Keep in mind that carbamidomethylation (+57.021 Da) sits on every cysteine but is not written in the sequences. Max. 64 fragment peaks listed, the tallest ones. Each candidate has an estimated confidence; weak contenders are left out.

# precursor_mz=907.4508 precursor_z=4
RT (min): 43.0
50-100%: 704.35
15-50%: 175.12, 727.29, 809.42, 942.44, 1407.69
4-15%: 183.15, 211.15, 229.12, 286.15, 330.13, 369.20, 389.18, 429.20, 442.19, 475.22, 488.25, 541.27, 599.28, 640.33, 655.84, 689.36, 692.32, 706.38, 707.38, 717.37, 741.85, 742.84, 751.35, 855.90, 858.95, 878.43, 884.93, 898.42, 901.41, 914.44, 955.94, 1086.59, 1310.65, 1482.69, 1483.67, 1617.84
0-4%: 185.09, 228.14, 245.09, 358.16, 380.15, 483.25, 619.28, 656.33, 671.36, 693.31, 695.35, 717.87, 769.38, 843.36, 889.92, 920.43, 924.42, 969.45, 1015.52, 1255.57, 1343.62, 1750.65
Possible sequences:
- ERPESPM[Oxidation]VPSEQVVEEAVPLPPQALTTSQDGHR (0.99)
Modifications: oxidation on M7
Elemental formula: C154H248N44O55S
Theoretical neutral mass: 3625.7682 Da
Precursor mass error: +1.6 ppm
Backbone bonds with an ion: 16 of 32
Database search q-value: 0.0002
Observed mass: 3625.774 Da
Order not shown by the fragments: E1-R2, P3-S5, P6-M7, P9-E11, V14-E15, P19-L20, P22-L25, T26-D30, G31-H32
What each peak is: 175.12 [y1], 183.15 [int(PL-CO)], 185.09 [int(SP)], 211.15 [int(PL)], 229.12 [int(VE)], 245.09 [int(PM[Oxidation])], 286.15 [b2], 330.13 [int(EEA)], 358.16 [int(VEE)], 369.20 [y3], 429.20 [int(VEEA)], 442.19 [int(PSEQ)], 541.27 [int(PSEQV)], 599.28 [b5], 619.28 [b11-H2O++], 640.33 [int(PSEQVV)], 655.84 [y12++], 692.32 [b12++], 695.35 [y13-H2O++], 704.35 [y13++], 741.85 [b13++], 809.42 [y15++], 843.36 [b7], 855.90 [b15++], 858.95 [y16++], 878.43 [b8-CH4SO], 901.41 [y8], 914.44 [a8], 920.43 [b16++], 924.42 [b8-H2O], 942.44 [b8], 955.94 [b17++], 1255.57 [b11], 1310.65 [y12], 1407.69 [y13], 1482.69 [b13], 1617.84 [y15]

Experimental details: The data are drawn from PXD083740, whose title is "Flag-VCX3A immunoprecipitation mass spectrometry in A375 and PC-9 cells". Source species: Homo sapiens. Nuclear extracts by sequential fractionation, anti-Flag immunoprecipitation with Protein A/G beads, acid elution, trypsin digestion; label-free DDA LC-MS/MS on Q Exactive HF Orbitrap. Sample conditions: material: nuclear extract; genotype: doxycycline-inducible 3xFlag-VCX3A; extract: anti-Flag immunoprecipitate. Digestion: trypsin. Peptides were fragmented with HCD and the spectra were recorded on Q Exactive HF.